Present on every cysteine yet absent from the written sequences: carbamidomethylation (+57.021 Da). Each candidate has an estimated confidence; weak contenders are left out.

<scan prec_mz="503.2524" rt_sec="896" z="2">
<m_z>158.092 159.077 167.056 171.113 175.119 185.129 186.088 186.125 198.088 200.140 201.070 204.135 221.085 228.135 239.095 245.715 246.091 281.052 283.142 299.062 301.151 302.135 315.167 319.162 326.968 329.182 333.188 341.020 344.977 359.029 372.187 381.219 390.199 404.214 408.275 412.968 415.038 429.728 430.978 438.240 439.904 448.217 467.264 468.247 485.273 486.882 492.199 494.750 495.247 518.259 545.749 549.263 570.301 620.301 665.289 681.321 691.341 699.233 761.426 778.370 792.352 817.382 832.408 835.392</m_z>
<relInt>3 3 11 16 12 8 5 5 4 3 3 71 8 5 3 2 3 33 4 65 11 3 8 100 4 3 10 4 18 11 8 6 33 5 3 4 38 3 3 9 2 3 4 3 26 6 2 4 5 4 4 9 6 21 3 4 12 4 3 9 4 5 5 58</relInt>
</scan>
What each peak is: 175.119 is y1 +R; 333.188 is y3 +AS; 448.217 is y4 +D; 549.263 is y5 +T; 620.301 is y6 +A; 691.341 is y7 +A; 778.370 is y8 +S; 835.392 is y9 +G; 171.113 is b2 +AV; 228.135 is b3 +G; 315.167 is b4 +S; 158.092 is y1-NH3; 817.382 is y9-H2O; 200.140 is a3
Putative IDs:
- AVGSAATDASR	99%
Modified residues: none; Matched intensity: 23%; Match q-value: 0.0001; Species: Chlamydomonas reinhardtii; Observed mass: 1004.490 Da; Order not fixed by the main ion series: A1-V2, A9-S10
Probable co-eluting peptide: CPCHGSQYNAEGK (3+, m/z 503.21): 204.135 is y2; 404.214 is y4; 518.259 is y5; 681.321 is y6; 699.233 is b6

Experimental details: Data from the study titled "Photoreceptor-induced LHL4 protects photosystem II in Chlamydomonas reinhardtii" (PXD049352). The sample was taken from Chlamydomonas reinhardtii. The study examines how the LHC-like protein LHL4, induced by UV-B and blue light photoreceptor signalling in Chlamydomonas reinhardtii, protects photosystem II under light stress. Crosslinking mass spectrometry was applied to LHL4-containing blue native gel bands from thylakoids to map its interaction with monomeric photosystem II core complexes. Peptides were generated by digestion with trypsin. The mass spectrometer used for acquisition was Orbitrap Exploris 480.